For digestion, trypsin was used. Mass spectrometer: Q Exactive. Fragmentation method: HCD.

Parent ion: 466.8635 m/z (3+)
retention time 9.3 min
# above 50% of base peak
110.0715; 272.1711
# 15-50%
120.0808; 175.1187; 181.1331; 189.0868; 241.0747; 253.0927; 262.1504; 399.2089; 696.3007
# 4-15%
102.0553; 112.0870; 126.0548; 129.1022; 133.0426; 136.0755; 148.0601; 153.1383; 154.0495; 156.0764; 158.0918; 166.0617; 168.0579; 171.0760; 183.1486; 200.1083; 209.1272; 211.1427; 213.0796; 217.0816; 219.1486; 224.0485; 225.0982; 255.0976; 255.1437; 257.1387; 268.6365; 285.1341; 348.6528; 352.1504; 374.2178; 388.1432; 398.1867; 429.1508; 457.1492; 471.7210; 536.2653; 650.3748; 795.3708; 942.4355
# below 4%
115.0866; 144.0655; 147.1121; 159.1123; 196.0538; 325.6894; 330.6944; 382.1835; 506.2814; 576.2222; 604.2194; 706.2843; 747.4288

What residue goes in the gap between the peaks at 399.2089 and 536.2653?
The observed gap, 137.0564, agrees with the residue mass of histidine (H), 137.0589.

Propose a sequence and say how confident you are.
SECHFVGCHHSR [very high]

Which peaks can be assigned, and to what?
immonium E: 102.0553
immonium H: 110.0715
immonium R-NH3: 112.0870
immonium F: 120.0808
y1-NH3: 158.0918
y1: 175.1187
a2: 189.0868
y3(2+): 200.1083
internal-CH-CO: 213.0796
b2: 217.0816
internal-HS: 225.0982
internal-CH: 241.0747
internal-HF-CO: 257.1387
y2: 262.1504
y4(2+): 268.6365
internal-HF: 285.1341
y6(2+): 348.6528
b6(2+): 352.1504
y3-NH3: 382.1835
internal-CHF: 388.1432
y7(2+): 398.1867
y3: 399.2089
a4: 429.1508
b4: 457.1492
y8(2+): 471.7210
y4: 536.2653
a5: 576.2222
b5: 604.2194
y6: 696.3007
y7: 795.3708
y8: 942.4355

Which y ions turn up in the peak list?
y1, y2, y3, y4, y6, y7 and y8.

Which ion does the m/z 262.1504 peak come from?
The peak at m/z 262.1504 belongs to y2, i.e. the last 2 residues (SR), charge 1+.

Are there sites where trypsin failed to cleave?
Zero.

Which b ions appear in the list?
b2, b4, b5 and b6.